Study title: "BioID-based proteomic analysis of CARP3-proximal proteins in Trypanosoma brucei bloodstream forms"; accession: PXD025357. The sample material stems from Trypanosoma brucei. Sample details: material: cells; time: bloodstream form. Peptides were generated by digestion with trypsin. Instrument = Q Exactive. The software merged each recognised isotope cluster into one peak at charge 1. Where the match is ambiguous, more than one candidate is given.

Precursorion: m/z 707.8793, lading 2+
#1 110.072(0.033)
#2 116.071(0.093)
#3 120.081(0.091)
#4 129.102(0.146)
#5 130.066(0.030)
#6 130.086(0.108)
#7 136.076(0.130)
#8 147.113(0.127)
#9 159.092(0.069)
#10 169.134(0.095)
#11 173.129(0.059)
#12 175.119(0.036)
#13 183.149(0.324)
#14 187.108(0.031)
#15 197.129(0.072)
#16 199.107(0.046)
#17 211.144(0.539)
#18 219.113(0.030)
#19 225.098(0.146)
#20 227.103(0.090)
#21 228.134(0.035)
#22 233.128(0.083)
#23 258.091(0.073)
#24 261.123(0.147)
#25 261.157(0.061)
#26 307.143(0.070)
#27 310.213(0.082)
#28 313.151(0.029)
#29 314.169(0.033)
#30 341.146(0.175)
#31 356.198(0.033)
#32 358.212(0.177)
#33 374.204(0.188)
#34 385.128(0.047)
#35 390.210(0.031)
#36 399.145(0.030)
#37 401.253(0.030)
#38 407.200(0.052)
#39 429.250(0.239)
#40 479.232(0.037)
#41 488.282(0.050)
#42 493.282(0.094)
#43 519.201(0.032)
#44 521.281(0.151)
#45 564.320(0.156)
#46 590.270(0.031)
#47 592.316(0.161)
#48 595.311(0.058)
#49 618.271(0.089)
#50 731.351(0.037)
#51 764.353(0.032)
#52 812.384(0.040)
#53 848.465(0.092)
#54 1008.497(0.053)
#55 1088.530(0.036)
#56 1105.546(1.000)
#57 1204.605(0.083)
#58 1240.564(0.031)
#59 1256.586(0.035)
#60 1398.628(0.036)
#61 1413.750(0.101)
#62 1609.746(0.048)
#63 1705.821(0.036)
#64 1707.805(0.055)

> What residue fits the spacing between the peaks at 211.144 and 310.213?
Gap of 99.069 observed, consistent with residue mass 99.068 for valine (V).

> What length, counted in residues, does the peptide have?
A total of 13 residues.

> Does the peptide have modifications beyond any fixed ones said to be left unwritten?
Yes. Modification entry: carbamidomethylation on C5.

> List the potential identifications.
LPVPC[Carbamidomethyl]FNVINGGK (secure)

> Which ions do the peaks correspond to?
[(120.08, "imm(F)"), (129.10, "y1-H2O"), (130.09, "y1-NH3"), (147.11, "y1"), (169.13, "PV-CO internal"), (183.15, "a2"), (187.11, "y2-NH3"), (197.13, "PV internal"), (211.14, "b2"), (228.13, "IN internal"), (258.09, "PC[Carbamidomethyl] internal"), (261.16, "y3"), (310.21, "b3"), (488.28, "y5"), (519.20, "PC[Carbamidomethyl]FN internal"), (618.27, "PC[Carbamidomethyl]FNV internal"), (731.35, "PC[Carbamidomethyl]FNVI internal"), (848.47, "y8"), (1008.50, "y9"), (1088.53, "y10-NH3"), (1105.55, "y10"), (1204.61, "y11")]

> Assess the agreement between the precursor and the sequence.
The calculated m/z equals 707.8792; accordingly, the error equals +0.1 ppm.

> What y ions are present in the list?
y1, y3, y5, y8, y9, y10 and y11.